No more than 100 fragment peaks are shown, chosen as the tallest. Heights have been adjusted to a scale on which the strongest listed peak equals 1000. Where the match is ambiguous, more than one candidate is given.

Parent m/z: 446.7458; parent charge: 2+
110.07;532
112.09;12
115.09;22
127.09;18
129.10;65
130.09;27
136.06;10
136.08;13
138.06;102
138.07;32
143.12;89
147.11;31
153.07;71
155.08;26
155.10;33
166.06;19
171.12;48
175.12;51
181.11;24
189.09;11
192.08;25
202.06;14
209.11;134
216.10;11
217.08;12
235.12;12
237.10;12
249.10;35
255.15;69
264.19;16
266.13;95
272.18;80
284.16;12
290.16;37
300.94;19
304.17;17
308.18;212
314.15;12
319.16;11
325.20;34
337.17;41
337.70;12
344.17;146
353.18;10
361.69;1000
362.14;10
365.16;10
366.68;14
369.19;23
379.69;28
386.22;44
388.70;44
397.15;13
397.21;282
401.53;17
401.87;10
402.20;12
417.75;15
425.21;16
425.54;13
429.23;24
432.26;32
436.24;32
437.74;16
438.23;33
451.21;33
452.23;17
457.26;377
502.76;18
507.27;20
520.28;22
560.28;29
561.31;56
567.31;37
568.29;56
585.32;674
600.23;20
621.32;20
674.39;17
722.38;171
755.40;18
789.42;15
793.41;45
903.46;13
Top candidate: VAHQANPR
Probability: 99%
Also possible: none
Modifications: none; Calculated mass: 891.4675 Da; Bonds covered: 7 of 7; Specificity: one end was not made by the enzyme; Stretches of unproven order: none
Fragment matches:
y6++ 361.69
y5 585.32
Imm-H 110.07
y4 457.26
y7++ 397.21
b3 308.18
y6 722.38
int(AH) 209.11
int(HQ) 266.13
a2 143.12
y2 272.18
y2-NH3 255.15
y5-NH3 568.29
y1 175.12
b2 171.12
y7 793.41
y3 386.22
y7-NH3++ 388.70
int(AHQ) 337.17
b3-H2O 290.16
precursor-NH3++ 438.23
int(HQAN) 451.21
b4 436.24
int(AH-CO) 181.11
y3-NH3 369.19
b5 507.27
b6 621.32
precursor-H2O++ 437.74
int(QAN) 314.15
Imm-R-NH3 112.09
y6-NH3++ 353.18

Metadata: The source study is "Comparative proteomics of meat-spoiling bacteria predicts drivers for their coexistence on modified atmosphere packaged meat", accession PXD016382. Sample details: material: bacterial cells; medium: meat simulation medium; time: exponential growth phase. The sample was digested using trypsin. Note that the data were acquired on Q Exactive HF-X with HCD fragmentation.